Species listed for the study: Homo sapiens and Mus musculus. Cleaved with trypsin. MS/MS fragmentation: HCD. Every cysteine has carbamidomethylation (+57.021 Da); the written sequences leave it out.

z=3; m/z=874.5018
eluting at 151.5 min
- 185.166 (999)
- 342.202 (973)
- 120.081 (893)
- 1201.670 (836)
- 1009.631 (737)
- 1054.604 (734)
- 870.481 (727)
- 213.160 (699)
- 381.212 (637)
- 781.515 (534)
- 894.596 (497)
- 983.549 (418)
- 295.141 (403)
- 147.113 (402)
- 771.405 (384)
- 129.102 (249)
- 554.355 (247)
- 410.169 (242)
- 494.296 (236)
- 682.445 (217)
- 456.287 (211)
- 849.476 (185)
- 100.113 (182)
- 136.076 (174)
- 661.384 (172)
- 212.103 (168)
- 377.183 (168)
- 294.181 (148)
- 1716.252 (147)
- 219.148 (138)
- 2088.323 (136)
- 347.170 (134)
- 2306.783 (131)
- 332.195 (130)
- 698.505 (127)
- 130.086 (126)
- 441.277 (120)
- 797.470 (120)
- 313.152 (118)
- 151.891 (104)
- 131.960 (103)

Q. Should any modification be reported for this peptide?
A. No, there is none to report.

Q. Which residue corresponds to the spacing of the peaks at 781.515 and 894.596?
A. The step is 113.081; leucine or isoleucine (L/I) has residue mass 113.084 and matches it.

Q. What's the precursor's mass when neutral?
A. 2620.484 Da, the result of (m/z minus 1.00728) times 3.

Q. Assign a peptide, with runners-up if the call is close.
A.
- IVELVKVLDPNTVFALVNYISFK, almost certain, 99%

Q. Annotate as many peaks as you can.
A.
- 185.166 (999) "a2"
- 342.202 (973) "b3"
- 120.081 (893) "imm(F)"
- 1201.670 (836) "y10"
- 1009.631 (737) "b9"
- 1054.604 (734) "y9"
- 870.481 (727) "y7"
- 213.160 (699) "b2"
- 381.212 (637) "y3"
- 781.515 (534) "b7"
- 894.596 (497) "b8"
- 983.549 (418) "y8"
- 295.141 (403) "internal PNT-H2O"
- 147.113 (402) "y1"
- 771.405 (384) "y6"
- 129.102 (249) "y1-H2O"
- 554.355 (247) "b5"
- 410.169 (242) "n/a"
- 494.296 (236) "y4"
- 682.445 (217) "b6"
- 456.287 (211) "n/a"
- 849.476 (185) "n/a"
- 100.113 (182) "n/a"
- 136.076 (174) "imm(Y)"
- 661.384 (172) "b12(2+)"
- 212.103 (168) "internal PN"
- 377.183 (168) "internal VNY"
- 294.181 (148) "y2"
- 1716.252 (147) "n/a"
- 219.148 (138) "n/a"
- 2088.323 (136) "n/a"
- 347.170 (134) "n/a"
- 2306.783 (131) "n/a"
- 332.195 (130) "internal FAL"
- 698.505 (127) "n/a"
- 130.086 (126) "y1-NH3"
- 441.277 (120) "n/a"
- 797.470 (120) "n/a"
- 313.152 (118) "internal PNT"
- 151.891 (104) "n/a"
- 131.960 (103) "n/a"

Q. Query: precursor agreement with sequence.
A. The mass error is -1.7 ppm, as the calculated m/z is 874.5033.